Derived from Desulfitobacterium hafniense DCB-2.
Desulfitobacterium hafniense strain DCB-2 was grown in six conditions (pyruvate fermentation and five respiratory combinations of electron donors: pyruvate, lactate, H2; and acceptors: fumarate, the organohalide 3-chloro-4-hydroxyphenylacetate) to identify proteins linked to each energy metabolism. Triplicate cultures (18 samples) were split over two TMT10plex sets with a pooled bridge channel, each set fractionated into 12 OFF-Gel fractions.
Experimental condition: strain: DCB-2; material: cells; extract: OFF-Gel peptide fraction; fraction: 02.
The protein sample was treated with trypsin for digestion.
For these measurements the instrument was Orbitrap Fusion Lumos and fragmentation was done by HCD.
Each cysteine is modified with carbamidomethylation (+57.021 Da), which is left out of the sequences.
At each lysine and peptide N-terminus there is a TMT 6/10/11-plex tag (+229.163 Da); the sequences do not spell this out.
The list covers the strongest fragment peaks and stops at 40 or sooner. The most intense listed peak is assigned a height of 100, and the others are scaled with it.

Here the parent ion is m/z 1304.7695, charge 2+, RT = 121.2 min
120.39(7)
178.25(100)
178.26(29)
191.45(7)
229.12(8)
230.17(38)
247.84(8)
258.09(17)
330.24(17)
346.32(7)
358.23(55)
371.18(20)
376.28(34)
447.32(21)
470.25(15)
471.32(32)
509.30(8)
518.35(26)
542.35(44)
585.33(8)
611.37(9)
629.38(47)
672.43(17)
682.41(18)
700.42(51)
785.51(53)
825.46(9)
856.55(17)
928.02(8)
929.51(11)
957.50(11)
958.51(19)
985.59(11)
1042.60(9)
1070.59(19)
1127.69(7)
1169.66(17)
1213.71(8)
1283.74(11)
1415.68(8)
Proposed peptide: QLASAPCIVLLEVEAPAVAAK
Posterior probability: 0.99
Monoisotopic mass: 2607.5075 Da
Error: +6.5 ppm
Backbone bonds with an ion: 15 of 20
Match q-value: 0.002
Source protein: Oxidoreductase FAD/NAD(P)-binding domain protein (Dhaf_3502, B8FQ59)
Residues: 9-29
Organism: Desulfitobacterium hafniense
Precursor neutral mass: 2607.524 Da
Peak identities: 229.12 -> internal EV | 230.17 -> intact tag | 258.09 -> internal PC | 330.24 -> a1 | 358.23 -> b1 | 371.18 -> internal PCI | 376.28 -> y1 | 447.32 -> y2 | 470.25 -> internal PCIV | 471.32 -> b2 | 518.35 -> y3 | 542.35 -> b3 | 611.37 -> b4-H2O | 629.38 -> b4 | 672.43 -> a5 | 682.41 -> b5-H2O | 700.42 -> b5 | 785.51 -> y6 | 856.55 -> y7 | 929.51 -> a7 | 957.50 -> b7 | 985.59 -> y8 | 1042.60 -> a8 | 1070.59 -> b8 | 1169.66 -> b9 | 1213.71 -> y10